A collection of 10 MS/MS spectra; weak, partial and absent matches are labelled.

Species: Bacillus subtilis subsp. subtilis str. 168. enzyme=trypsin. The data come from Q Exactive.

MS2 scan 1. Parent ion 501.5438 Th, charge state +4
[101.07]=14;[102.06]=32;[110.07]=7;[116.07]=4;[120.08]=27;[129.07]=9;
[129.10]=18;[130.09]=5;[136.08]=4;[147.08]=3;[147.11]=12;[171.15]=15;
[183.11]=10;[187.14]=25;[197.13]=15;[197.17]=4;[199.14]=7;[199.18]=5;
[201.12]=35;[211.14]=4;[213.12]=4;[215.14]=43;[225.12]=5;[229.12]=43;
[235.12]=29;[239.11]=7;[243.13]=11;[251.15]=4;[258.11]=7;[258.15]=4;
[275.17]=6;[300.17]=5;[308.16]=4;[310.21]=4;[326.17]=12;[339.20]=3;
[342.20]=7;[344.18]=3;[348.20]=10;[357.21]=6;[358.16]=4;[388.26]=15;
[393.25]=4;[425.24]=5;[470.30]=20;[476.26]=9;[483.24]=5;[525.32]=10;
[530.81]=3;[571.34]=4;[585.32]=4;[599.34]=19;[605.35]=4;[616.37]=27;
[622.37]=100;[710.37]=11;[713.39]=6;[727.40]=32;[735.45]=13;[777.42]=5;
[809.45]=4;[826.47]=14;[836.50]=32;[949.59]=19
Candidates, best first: no reliable match

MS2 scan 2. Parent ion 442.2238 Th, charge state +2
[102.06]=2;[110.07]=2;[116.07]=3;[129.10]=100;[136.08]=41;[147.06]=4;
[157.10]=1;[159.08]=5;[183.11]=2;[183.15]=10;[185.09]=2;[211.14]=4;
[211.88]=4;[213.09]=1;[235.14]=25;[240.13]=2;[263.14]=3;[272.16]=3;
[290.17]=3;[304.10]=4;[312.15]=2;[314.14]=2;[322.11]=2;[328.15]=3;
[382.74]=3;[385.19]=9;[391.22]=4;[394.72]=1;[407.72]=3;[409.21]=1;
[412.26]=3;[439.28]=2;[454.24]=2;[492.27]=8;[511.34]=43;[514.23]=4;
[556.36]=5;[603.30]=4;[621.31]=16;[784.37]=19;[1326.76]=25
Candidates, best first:
1. VYETTE[Methyl]K (90%)
Protein: GTPase Der (der, P50743)
Position in protein: 239-245
Annotation: 290.17 y2; 391.22 y3; 492.27 y4; 621.31 y5; 784.37 y6; 263.14 b2; 129.10 y1-18; 272.16 y2-18; 603.30 y5-18; 235.14 a2; 102.06 immonium E; 136.08 immonium Y

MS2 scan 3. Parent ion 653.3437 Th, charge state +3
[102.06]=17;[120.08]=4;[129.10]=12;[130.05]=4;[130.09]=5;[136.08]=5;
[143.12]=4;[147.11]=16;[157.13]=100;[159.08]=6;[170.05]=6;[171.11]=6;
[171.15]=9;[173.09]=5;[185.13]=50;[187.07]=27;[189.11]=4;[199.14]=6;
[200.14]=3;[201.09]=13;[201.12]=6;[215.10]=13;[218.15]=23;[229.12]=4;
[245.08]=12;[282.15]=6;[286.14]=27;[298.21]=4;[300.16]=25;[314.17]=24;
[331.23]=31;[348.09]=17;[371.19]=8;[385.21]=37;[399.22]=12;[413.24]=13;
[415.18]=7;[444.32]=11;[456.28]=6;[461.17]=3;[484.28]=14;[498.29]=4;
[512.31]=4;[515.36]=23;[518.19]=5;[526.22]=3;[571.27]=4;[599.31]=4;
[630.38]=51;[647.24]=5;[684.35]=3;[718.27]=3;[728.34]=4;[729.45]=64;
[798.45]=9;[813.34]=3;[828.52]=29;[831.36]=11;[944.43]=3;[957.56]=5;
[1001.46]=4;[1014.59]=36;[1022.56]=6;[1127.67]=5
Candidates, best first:
1. AIEAVDECLGEVVDAILAK (90%)
Protein: 2,3-bisphosphoglycerate-independent phosphoglycerate mutase (gpmI, P39773)
Position in protein: 417-435
Annotation: 147.11 y1; 218.15 y2; 331.23 y3; 444.32 y4; 515.36 y5; 630.38 y6; 729.45 y7; 828.52 y8; 957.56 y9; 1014.59 y10; 1127.67 y11; 185.13 b2; 314.17 b3; 385.21 b4; 484.28 b5; 599.31 b6; 831.36 b8; 944.43 b9; 1001.46 b10; 129.10 y1-18; 130.09 y1-17; 200.14 y2-18; 201.12 y2-17; 813.34 b8-18; 157.13 a2; 456.28 a5; 143.12 internal-AV-28; 159.08 internal-GE-28; 171.11 internal-AV; 171.15 internal-VV-28; 173.09 internal-EA-28; 187.07 internal-GE; 199.14 internal-VV; 201.09 internal-EA; 215.10 internal-VD; 229.12 internal-EV; 245.08 internal-DE; 282.15 internal-EAV-18; 286.14 internal-AVD; 298.21 internal-AIL; 300.16 internal-EAV; 348.09 internal-DEC; 399.22 internal-LGEV; 413.24 internal-IEAV; 415.18 internal-EAVD; 461.17 internal-DECL; 102.06 immonium E

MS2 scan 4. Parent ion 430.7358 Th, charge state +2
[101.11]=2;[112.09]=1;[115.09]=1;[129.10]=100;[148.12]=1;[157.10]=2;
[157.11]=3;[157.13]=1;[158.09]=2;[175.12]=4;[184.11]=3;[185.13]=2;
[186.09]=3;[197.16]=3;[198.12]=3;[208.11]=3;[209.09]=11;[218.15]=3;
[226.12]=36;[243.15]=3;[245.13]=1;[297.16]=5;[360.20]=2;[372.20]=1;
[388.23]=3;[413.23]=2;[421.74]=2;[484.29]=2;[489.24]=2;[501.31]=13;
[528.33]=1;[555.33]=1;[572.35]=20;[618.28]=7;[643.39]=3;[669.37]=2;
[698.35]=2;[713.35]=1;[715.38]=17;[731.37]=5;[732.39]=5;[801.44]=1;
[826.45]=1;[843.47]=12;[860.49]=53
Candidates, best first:
1. KLEEQGR at M+1 (90%)
Protein: Surfactin synthase subunit 3 (srfAC, Q08787)
Position in protein: 1132-1138
Annotation: 175.12 y1; 360.20 y3; 489.24 y4; 618.28 y5; 731.37 y6; 157.11 y1-18; 158.09 y1-17; 101.11 a1; 112.09 immonium R-17

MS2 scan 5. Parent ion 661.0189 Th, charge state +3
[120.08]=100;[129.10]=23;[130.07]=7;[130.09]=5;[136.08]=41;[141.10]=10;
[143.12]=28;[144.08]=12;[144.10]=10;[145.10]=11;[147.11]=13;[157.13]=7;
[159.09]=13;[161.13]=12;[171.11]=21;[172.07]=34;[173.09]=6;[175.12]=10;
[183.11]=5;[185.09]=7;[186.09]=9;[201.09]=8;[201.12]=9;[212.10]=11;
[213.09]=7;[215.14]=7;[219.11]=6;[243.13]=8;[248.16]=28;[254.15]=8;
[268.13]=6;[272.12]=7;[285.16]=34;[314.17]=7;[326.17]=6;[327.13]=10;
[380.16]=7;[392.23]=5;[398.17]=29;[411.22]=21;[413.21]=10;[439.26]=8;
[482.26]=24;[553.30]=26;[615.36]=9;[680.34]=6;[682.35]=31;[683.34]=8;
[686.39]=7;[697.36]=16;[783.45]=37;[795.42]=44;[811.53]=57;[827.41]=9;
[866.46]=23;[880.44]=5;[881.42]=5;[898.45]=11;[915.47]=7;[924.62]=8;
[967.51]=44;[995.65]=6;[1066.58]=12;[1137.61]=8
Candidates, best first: no confident match

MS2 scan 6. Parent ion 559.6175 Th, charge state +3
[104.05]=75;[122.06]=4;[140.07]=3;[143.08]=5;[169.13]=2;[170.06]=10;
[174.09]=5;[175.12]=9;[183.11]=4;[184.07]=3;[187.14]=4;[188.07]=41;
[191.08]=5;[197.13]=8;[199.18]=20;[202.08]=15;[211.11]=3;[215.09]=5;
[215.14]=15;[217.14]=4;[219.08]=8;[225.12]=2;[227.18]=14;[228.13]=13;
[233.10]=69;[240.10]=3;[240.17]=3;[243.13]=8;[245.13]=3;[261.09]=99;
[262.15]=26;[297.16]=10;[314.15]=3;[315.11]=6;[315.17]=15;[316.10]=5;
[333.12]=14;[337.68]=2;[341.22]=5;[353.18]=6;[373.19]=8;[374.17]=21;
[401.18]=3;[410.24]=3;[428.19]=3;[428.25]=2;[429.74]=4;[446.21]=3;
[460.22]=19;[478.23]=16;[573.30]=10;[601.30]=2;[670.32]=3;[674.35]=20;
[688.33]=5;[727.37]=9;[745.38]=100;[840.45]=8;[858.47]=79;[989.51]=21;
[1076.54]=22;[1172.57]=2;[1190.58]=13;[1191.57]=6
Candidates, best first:
1. MEILNSMLATLS[Dehydrated]ESR (50%)
2. MEILNSMLAT[Dehydrated]LSESR (20%)
3. MEILNSMLATLSE[Dehydrated]SR (15%)
4. other (15%)
The fragments leave the site open.
Protein: Polyribonucleotide nucleotidyltransferase (pnp, P50849)
Position in protein: 532-546
Annotation (first sequence): 175.12 y1; 262.15 y2; 460.22 y4; 573.30 y5; 674.35 y6; 337.68 y6^2+; 745.38 y7; 373.19 y7^2+; 858.47 y8; 429.74 y8^2+; 989.51 y9; 1076.54 y10; 1190.58 y11; 261.09 b2; 374.17 b3; 601.30 b5; 688.33 b6; 245.13 y2-17; 727.37 y7-18; 840.45 y8-18; 1172.57 y11-18; 670.32 b6-18; 233.10 a2; 174.09 internal-NS-28; 183.11 internal-LS[Dehydrated]; 184.07 internal-NS-18; 187.14 internal-TL-28; 191.08 internal-SM-28; 197.13 internal-TL-18; 199.18 internal-IL-28; 202.08 internal-NS; 215.14 internal-TL; 219.08 internal-SM; 225.12 internal-EI-18; 227.18 internal-IL; 228.13 internal-LN; 243.13 internal-EI; 297.16 internal-LNS-18; 315.11 internal-NSM-18; 315.17 internal-LNS; 333.12 internal-NSM; 341.22 internal-ILN; 428.25 internal-ILNS; 446.21 internal-LNSM; 104.05 immonium M

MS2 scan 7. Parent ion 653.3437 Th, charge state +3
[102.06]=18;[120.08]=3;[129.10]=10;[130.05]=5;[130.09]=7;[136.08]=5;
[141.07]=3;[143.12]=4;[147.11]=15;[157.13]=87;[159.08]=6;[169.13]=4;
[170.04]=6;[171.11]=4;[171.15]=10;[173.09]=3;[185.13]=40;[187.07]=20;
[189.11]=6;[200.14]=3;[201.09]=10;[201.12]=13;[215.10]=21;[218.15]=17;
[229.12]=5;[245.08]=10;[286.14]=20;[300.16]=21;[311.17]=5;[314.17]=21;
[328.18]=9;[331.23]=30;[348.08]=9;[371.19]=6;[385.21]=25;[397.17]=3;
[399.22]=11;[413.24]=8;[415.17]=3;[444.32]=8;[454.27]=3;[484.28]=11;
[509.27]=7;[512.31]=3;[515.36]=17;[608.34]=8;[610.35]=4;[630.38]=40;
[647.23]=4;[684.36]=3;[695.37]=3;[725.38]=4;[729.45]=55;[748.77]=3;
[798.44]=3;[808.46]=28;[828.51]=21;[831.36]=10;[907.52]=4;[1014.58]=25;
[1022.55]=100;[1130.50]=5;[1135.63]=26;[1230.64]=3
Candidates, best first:
1. IEAVDEC[+71.0371]LGEVVDAILAK (90%)
Protein: 2,3-bisphosphoglycerate-independent phosphoglycerate mutase (gpmI, P39773)
Position in protein: 418-435
Annotation: 147.11 y1; 218.15 y2; 331.23 y3; 444.32 y4; 515.36 y5; 630.38 y6; 729.45 y7; 828.51 y8; 1014.58 y10; 314.17 b3; 413.24 b4; 831.36 b7; 1130.50 b10; 129.10 y1-18; 130.09 y1-17; 200.14 y2-18; 201.12 y2-17; 286.14 internal-AVD; 300.16 internal-EAV; 328.18 internal-EVV; 385.21 internal-GEVV; 399.22 internal-LGEV; 102.06 immonium E

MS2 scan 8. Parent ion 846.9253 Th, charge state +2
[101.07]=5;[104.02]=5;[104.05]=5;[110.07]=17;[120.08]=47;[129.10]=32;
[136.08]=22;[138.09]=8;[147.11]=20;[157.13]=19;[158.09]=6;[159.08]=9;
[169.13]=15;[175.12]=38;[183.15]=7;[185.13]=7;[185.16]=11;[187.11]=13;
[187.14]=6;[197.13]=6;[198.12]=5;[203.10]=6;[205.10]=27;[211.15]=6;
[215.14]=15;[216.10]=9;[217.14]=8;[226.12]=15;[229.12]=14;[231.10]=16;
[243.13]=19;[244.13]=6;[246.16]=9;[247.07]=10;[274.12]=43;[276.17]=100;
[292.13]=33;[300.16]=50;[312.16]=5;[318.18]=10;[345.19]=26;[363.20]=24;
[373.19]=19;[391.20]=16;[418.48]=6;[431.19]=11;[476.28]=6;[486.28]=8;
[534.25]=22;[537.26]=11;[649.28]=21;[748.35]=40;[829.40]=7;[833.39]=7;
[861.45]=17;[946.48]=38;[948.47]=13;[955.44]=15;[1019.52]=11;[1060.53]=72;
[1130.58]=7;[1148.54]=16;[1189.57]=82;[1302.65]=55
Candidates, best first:
1. FGSVLENVVVDED[Methyl]TR (90%)
Protein: Phosphoenolpyruvate carboxykinase (ATP) (pckA, P54418)
Position in protein: 291-305
Annotation: 175.12 y1; 276.17 y2; 534.25 y4; 649.28 y5; 748.35 y6; 946.48 y8; 1060.53 y9; 1189.57 y10; 1302.65 y11; 205.10 b2; 292.13 b3; 391.20 b4; 158.09 y1-17; 274.12 b3-18; 373.19 b4-18; 363.20 a4; 187.11 internal-SV; 203.10 internal-D[Methyl]T-28; 215.14 internal-LE-28; 226.12 internal-GSV-18; 231.10 internal-D[Methyl]T; 243.13 internal-LE; 244.13 internal-GSV; 120.08 immonium F

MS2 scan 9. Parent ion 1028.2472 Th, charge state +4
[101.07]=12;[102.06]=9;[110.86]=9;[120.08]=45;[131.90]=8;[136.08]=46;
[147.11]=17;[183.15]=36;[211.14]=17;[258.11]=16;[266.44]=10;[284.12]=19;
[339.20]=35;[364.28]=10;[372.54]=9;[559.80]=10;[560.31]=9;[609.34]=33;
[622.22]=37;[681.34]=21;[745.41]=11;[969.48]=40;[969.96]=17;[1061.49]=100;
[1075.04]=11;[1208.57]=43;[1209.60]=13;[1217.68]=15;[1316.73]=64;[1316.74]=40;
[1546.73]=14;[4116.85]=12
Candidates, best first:
1. RTTGQHPGGIIVVPDYMDIYDFSPIQFPADATGSEWK at M+1 (90%)
Protein: DNA polymerase III PolC-type (polC, P13267)
Position in protein: 1038-1074
Annotation: 147.11 y1; 1061.49 y10; 1208.57 y11; 1546.73 y14; 681.34 b6; 559.80 b11^2+; 1217.68 b12; 609.34 b12^2+; 1316.74 b13; 969.48 b18^2+; 183.15 internal-PI-28; 211.14 internal-PI; 258.11 internal-ADA; 284.12 internal-PAD; 339.20 internal-PIQ; 622.22 internal-PDYMD; 101.07 immonium Q; 102.06 immonium E; 120.08 immonium F; 136.08 immonium Y

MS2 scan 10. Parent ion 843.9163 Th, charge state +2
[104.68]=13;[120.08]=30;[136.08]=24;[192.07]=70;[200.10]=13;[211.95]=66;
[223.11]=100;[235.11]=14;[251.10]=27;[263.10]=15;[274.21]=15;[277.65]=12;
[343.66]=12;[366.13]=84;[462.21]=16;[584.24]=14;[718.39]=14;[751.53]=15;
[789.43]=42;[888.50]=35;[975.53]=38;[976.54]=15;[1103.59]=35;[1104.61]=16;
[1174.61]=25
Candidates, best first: no confident match